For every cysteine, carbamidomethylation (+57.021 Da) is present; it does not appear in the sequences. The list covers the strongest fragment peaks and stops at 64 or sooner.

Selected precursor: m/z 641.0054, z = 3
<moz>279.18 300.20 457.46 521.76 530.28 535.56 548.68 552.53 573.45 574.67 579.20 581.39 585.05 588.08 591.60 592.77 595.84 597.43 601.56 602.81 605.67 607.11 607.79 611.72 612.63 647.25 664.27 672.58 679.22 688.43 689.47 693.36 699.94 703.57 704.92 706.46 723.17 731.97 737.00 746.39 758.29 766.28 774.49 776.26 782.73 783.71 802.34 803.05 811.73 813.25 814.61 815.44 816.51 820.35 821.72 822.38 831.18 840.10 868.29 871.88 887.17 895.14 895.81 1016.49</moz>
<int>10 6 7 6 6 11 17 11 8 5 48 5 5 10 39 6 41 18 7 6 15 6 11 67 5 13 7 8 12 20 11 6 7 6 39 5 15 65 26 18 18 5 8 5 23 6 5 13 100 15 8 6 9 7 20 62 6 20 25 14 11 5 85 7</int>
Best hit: DALCGFRPVKQIEQFL 99%
Modifications: only the fixed ones
Elemental formula: C87H137N23O24S
Precursor mass error: +0.8 ppm
Share of listed intensity explained: 36%
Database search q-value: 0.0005
From protein: Mannose-6-phosphate isomerase (pmi40, O43014)
Precursor neutral mass: 1919.994 Da
Residues whose order the peaks leave open: D1-A2, C4-F6, P8-V9, K10-I12
Labelled peaks: y2 = 279.18, b3 = 300.20, b14(3+) = 548.68, y14(3+) = 579.20, b6 = 664.27, b12(2+) = 693.36, b13(2+) = 758.29, y13(2+) = 811.73, b7 = 820.35, b14(2+) = 822.38, y14(2+) = 868.29, b15(2+) = 895.81, b9 = 1016.49

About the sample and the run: The sample material stems from Schizosaccharomyces pombe OY26. Experimental condition: strain: oy26; material: whole cell lysate; extract: in-gel digest with AspN. The digesting enzyme was Asp-N. Recorded with CID fragmentation (instrument: LTQ Orbitrap Elite). Fragments were measured at unit resolution, so match them within 0.5 m/z.